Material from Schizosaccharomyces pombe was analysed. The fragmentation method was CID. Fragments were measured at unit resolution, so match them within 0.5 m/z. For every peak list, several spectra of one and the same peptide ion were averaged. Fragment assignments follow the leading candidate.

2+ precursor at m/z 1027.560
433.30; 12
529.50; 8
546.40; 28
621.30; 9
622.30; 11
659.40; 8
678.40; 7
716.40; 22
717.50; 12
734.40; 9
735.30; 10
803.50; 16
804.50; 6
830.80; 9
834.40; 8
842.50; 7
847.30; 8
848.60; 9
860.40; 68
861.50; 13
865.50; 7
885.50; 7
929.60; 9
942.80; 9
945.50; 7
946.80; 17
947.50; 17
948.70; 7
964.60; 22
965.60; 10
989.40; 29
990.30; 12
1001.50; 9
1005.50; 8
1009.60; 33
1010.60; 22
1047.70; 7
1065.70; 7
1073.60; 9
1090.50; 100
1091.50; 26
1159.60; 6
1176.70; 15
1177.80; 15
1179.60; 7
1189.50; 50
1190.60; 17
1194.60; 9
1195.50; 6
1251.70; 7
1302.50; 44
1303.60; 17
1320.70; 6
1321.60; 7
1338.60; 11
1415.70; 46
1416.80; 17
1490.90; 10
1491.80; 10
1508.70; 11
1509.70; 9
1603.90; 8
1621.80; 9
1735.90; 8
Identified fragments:
- 433.30: y4
- 546.40: y5
- 659.40: y6
- 716.40: y7
- 803.50: y8
- 860.40: y9
- 989.40: y10
- 1090.50: y11
- 1189.50: y12
- 1302.50: y13
- 1415.70: y14
- 885.50: y18++
- 942.80: y19++
- 865.50: b9
- 964.60: b10
- 1065.70: b11
- 1194.60: b12
- 1251.70: b13
- 1338.60: b14
- 1508.70: b16
- 1621.80: b17
- 1735.90: b18
- 842.50: y9-H2O
- 621.30: b7-H2O
- 622.30: b7-NH3
- 734.40: b8-H2O
- 735.30: b8-NH3
- 847.30: b9-H2O
- 947.50: b10-NH3
- 1047.70: b11-H2O
- 1176.70: b12-H2O
- 1320.70: b14-H2O
- 1321.60: b14-NH3
- 1490.90: b16-H2O
- 1491.80: b16-NH3
- 1603.90: b17-H2O
- 717.50: y7 M+1
- 804.50: y8 M+1
- 861.50: y9 M+1
- 965.60: b10 M+1
- 990.30: y10 M+1
- 1091.50: y11 M+1
- 1190.60: y12 M+1
- 1195.50: b12 M+1
- 1303.60: y13 M+1
- 1416.80: y14 M+1
- 1509.70: b16 M+1
Leading candidate: GINGPSILLVTEGSGILNGDK
Est. probability: 0.99
Other contenders: nothing close
Chemical formula: C89H152N24O31; Calculated monoisotopic mass: 2053.1055 Da; Intensity explained: 81%; Bond coverage: 14 of 20; Protein: Mannose-6-phosphate isomerase (pmi40, O43014); Residues: 354-374; Organism: Schizosaccharomyces pombe; Order taken from the database: G1-I2, G4-I7, G19-K21